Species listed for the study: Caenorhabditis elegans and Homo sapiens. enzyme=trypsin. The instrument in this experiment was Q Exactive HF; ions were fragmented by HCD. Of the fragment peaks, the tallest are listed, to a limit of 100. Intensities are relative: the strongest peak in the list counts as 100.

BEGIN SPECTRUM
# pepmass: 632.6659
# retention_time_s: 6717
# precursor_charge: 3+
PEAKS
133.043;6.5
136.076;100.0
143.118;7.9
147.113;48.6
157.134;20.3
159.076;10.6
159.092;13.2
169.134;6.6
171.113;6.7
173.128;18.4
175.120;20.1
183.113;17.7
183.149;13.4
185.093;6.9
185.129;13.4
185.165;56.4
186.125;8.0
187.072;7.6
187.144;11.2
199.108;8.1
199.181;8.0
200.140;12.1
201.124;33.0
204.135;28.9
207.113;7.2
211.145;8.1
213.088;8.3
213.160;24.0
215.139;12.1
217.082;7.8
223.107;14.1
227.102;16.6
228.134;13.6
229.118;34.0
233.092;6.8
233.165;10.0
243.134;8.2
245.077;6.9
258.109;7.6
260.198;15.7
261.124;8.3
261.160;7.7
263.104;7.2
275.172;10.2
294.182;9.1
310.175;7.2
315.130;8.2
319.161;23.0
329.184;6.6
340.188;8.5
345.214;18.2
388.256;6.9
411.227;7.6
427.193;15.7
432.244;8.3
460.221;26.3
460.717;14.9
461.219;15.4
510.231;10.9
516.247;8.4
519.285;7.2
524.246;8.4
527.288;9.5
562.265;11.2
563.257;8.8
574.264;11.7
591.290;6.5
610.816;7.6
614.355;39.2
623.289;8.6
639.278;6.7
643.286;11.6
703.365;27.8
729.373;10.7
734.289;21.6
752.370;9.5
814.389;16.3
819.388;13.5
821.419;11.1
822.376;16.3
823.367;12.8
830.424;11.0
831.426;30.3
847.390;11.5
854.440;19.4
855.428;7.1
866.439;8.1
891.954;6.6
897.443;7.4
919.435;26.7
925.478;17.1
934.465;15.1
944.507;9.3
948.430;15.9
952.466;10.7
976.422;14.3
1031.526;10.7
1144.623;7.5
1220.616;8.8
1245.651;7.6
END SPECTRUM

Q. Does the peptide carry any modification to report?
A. Yes, this peptide carries deamidation on N2.

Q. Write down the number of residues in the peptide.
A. It contains 17 residues.

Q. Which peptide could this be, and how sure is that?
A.
  IN(deam)LDGHTLSIQGEQELK	0.95

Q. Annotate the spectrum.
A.
- 147.11: y1
- 201.12: a2
- 229.12: b2
- 260.20: y2
- 315.13: int QGE
- 329.18: int SIQ
- 703.37: y6
- 752.37: b7
- 814.39: y7-NH3
- 831.43: y7
- 866.44: b16-H2O++
- 891.95: y16++
- 934.47: b9-H2O
- 944.51: y8
- 952.47: b9
- 1031.53: y9
- 1144.62: y10
- 1245.65: y11

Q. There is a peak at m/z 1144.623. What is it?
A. The signal at m/z 1144.623 corresponds to y10, namely the last 10 residues (LSIQGEQELK), charge 1+.

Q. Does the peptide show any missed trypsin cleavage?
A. Missed sites: 0.

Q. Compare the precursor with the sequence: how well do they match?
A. The theoretical m/z is 632.6618, which gives an error of +6.5 ppm.

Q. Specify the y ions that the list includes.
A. y1, y2, y6, y7, y8, y9, y10, y11 and y16.